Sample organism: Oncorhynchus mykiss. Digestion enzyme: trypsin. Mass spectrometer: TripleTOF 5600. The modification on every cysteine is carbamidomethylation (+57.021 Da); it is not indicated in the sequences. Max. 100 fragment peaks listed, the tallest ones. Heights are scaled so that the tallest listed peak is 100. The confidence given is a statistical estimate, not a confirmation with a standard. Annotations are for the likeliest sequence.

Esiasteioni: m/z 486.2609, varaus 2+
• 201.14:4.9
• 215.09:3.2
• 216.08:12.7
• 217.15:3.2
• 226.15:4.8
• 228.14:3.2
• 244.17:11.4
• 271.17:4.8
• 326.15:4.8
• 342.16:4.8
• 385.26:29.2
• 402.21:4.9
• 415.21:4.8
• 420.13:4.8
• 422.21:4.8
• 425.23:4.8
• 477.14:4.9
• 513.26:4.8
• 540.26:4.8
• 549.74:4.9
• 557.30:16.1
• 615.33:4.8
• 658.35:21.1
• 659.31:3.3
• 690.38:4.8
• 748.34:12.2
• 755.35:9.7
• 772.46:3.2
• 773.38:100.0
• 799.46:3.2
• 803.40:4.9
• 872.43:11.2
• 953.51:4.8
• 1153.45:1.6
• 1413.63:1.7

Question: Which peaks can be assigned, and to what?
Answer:
- y3 +PIR, 385.26
- y5 +GD, 557.30
- y6 +T, 658.35
- y7 +D, 773.38
- y8 +V, 872.43
- b4, 415.21

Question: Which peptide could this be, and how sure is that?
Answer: VVDTGDPIR
ID confidence: 99%
Not ruled out: -